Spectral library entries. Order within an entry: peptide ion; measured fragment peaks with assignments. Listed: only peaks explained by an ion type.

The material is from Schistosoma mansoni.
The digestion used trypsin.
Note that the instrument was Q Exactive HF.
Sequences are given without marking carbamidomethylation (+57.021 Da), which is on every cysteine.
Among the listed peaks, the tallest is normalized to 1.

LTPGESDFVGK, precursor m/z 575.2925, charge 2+
84.045 ... 0.070 immonium E-H2O
84.081 ... 0.217 immonium K-NH3
86.097 ... 0.896 immonium L/I
120.081 ... 0.112 immonium F
129.102 ... 0.271 y1-H2O
130.086 ... 0.113 y1-NH3
147.112 ... 0.190 y1
155.081 ... 0.120 int. PG
187.144 ... 0.281 a2
204.134 ... 0.211 y2
215.138 ... 0.063 b2
284.123 ... 0.095 int. PGE
350.134 ... 0.041 int. SDF
450.271 ... 0.168 y4
486.183 ... 0.122 int. PGESD
633.251 ... 0.043 int. PGESDF
652.330 ... 0.142 y6
781.371 ... 0.166 y7
838.391 ... 0.854 y8
935.445 ... 1.000 y9
Chance of being right: 99%

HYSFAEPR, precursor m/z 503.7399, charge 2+
70.065 ... 0.104 immonium P
84.045 ... 0.047 immonium E-H2O
110.072 ... 1.000 immonium H
120.081 ... 0.026 immonium F
136.076 ... 0.212 immonium Y
175.119 ... 0.157 y1
228.112 ... 0.082 y4-NH3²⁺
255.145 ... 0.177 y2-NH3
272.171 ... 0.647 y2
273.134 ... 0.505 a2
301.129 ... 0.323 b2
619.318 ... 0.081 y5
706.350 ... 0.901 y6
869.413 ... 0.678 y7
Chance of being right: 99%

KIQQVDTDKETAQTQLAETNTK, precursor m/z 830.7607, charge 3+
230.113 ... 0.082 int. QT
242.149 ... 0.081 int. IQ
244.129 ... 0.082 int. DK
248.159 ... 0.224 y2
257.123 ... 0.113 int. QQ
345.176 ... 0.076 y3-NH3
352.235 ... 0.074 b3-H2O
362.203 ... 0.222 y3
370.245 ... 0.157 b3
463.250 ... 0.458 y4
481.275 ... 0.082 b4-NH3
574.282 ... 0.102 y5-H2O
592.292 ... 0.480 y5
597.370 ... 0.305 b5
663.330 ... 0.856 y6
712.399 ... 0.234 b6
776.412 ... 0.639 y7
813.446 ... 0.092 b7
887.443 ... 0.203 y8-NH3
904.469 ... 0.307 y8
928.477 ... 0.560 b8
1005.517 ... 1.000 y9
1116.545 ... 0.307 y10-NH3
1133.574 ... 0.241 y10
1204.610 ... 0.571 y11
1305.660 ... 0.348 y12
1434.699 ... 0.073 y13
Chance of being right: 99%